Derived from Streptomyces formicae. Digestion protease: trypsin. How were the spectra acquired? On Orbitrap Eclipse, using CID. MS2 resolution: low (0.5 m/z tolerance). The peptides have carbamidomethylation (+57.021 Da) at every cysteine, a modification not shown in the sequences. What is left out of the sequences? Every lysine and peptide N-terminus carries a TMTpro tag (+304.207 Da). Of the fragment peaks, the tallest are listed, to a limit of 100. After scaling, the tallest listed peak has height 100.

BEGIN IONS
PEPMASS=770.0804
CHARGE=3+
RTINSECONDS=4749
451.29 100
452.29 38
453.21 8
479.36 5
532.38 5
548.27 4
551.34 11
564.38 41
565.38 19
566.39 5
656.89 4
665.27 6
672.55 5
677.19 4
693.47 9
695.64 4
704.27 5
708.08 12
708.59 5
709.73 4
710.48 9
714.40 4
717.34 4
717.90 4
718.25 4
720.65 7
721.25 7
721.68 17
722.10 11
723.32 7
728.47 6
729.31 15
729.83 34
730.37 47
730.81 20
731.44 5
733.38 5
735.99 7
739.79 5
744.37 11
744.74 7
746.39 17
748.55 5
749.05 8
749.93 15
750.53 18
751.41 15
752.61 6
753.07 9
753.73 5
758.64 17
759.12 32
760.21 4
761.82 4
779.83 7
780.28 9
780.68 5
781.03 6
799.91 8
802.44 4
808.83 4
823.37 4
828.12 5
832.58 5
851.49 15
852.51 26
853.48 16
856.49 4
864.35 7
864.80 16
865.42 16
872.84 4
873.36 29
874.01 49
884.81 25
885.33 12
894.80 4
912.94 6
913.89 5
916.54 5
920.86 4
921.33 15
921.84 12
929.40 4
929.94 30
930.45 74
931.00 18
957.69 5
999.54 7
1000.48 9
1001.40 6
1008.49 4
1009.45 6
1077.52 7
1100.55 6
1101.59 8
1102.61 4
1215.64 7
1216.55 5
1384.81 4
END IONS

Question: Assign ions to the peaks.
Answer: {"y1": 451.29, "y2": 564.38, "y3": 693.47, "y4": 750.53, "y5": 851.49, "b2": 551.34, "b5": 852.51, "b6": 999.54, "b7": 1100.55, "b10++": 729.83, "b11++": 780.28, "b13++": 873.36, "b14++": 929.94, "y2 13C": 565.38, "b5 13C": 853.48}

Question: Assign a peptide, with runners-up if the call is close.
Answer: FVTAEFTNNETGEIK
Estimated confidence: 0.99
Alternatives: none

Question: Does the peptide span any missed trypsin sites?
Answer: No missed cleavages.